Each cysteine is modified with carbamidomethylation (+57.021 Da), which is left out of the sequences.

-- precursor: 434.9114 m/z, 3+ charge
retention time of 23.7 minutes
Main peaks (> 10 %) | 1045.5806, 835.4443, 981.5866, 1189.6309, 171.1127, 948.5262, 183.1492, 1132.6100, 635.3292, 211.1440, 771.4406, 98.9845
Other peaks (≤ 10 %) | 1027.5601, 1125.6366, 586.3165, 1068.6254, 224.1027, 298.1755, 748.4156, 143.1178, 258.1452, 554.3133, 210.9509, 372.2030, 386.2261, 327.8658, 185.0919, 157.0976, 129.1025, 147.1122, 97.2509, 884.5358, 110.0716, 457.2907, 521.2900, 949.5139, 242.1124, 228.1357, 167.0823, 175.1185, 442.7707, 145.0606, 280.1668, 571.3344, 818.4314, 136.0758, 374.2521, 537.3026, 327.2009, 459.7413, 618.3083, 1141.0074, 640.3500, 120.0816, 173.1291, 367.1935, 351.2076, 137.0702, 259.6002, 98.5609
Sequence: LGSPLSLNM[+15.9949]ARK (firm)
Mods: oxidation on M9
Theoretical neutral mass: 1301.7126 Da
Intensity explained: 82%
Cleavages seen: 10 of 11
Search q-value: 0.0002
Neutral mass: 1301.712 Da
Ions assigned: 129.10: y1-18, 143.12: a2, 145.06: int GS, 147.11: y1, 157.10: int SP-28, 167.08: int SP-18, 171.11: b2, 183.15: int PL-28, 185.09: int SP, 211.14: int PL, 224.10: int GSP-18, 228.14: int LN, 242.11: int GSP, 258.15: b3, 280.17: int SPL-18, 298.18: int SPL, 374.25: y3, 457.29: y4-64, 521.29: y4, 537.30: b6-18, 571.33: y5-64, 586.32: y11-18^2+, 618.31: y5-17, 635.33: y5, 748.42: y6, 818.43: y7-17, 835.44: y7, 884.54: y8-64, 948.53: y8, 981.59: y9-64, 1027.56: y9-18, 1045.58: y9, 1125.64: y11-64, 1132.61: y10, 1189.63: y11

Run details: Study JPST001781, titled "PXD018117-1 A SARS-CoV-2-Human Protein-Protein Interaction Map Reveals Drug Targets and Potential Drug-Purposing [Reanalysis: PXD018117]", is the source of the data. The sample was digested using trypsin. Acquisition was done on Q Exactive Plus.